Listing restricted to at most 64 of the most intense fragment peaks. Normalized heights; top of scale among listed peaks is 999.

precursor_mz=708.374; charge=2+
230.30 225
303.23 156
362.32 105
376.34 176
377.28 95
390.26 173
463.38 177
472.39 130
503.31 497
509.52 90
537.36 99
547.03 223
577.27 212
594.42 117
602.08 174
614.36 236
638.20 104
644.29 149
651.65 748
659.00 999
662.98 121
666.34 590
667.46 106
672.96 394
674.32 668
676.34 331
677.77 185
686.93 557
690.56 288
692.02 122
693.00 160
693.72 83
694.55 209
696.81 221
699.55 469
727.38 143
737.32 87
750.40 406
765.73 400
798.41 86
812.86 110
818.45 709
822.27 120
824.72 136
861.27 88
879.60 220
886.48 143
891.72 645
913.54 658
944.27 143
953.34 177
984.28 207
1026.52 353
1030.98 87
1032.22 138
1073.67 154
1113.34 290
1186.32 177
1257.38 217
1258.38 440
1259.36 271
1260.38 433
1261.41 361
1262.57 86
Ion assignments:
- 376.34: y1
- 463.38: y2
- 594.42: y3
- 651.65: y4
- 750.40: y5
- 879.60: y6
- 1026.52: y7
- 390.26: b1
- 537.36: b2
- 666.34: b3
- 822.27: b5
- 953.34: b6
- 577.27: y3-NH3
- 362.32: a1
- 638.20: a3
- 699.55: prec-H2O 2+
- 667.46: b3 isotope
Proposed sequence: (tmt)-C(cam)FEVGMSK(tmt)
ID confidence: 0.99
Modifications: a TMT 6/10/11-plex tag on the N-terminus, carbamidomethylation on C1 and a TMT 6/10/11-plex tag on K8
Formula: C56[13C]8H104N12[15N]2O17S2
Intensity explained: 26%
Bond coverage: 7 of 7
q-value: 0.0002
Precursor neutral mass: 1414.733 Da
Order taken from the database: none

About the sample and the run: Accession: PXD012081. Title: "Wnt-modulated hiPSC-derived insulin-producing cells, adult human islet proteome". The sample comes from Homo sapiens. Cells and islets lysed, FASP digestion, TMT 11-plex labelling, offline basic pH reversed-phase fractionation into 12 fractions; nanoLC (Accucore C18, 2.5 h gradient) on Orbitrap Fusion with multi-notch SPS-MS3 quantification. Recorded for this sample: run type: fraction series; material: hiPSC-derived pancreatic endocrine cells and adult pancreatic islets (mixed in TMT pool); extract: basic pH reversed-phase peptide fraction. The peptides come from proteins digested with trypsin. Which instrument and fragmentation? Orbitrap Fusion and CID. MS2 resolution: low (0.5 m/z tolerance).